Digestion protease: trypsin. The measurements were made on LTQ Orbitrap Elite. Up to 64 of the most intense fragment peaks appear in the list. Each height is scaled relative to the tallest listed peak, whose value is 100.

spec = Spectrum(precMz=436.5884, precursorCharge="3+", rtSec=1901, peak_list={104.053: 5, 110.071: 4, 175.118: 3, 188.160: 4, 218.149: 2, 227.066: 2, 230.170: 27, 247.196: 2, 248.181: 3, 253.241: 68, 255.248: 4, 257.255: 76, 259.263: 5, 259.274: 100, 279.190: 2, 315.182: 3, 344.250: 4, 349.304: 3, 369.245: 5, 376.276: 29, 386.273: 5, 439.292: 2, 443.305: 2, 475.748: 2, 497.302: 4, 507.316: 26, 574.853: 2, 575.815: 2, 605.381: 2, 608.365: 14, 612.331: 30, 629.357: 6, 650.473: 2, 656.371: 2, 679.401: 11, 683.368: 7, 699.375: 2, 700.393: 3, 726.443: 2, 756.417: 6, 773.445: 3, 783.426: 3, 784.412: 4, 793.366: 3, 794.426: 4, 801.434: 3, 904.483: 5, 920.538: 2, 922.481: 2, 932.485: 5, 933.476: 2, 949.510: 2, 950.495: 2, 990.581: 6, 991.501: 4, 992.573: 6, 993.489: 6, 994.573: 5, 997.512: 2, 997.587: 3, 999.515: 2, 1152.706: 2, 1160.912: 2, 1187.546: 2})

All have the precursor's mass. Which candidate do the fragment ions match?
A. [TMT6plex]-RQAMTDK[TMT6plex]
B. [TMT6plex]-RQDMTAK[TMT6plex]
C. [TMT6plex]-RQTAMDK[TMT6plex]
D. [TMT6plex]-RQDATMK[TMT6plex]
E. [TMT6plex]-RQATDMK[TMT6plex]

D.

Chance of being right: 0.99
Identified fragments:
y1: 376.276
y2: 507.316
y3: 608.365
y4: 679.401
y5: 794.426
y6: 922.481
b1: 386.273
b3: 629.357
b3++: 315.182
b4: 700.393
b5: 801.434
b6: 932.485
y6-H2O: 904.483
b2-NH3: 497.302
b3-NH3: 612.331
b4-NH3: 683.368
b5-H2O: 783.426
b5-NH3: 784.412
a5: 773.445
immonium M: 104.053
whole tag: 230.170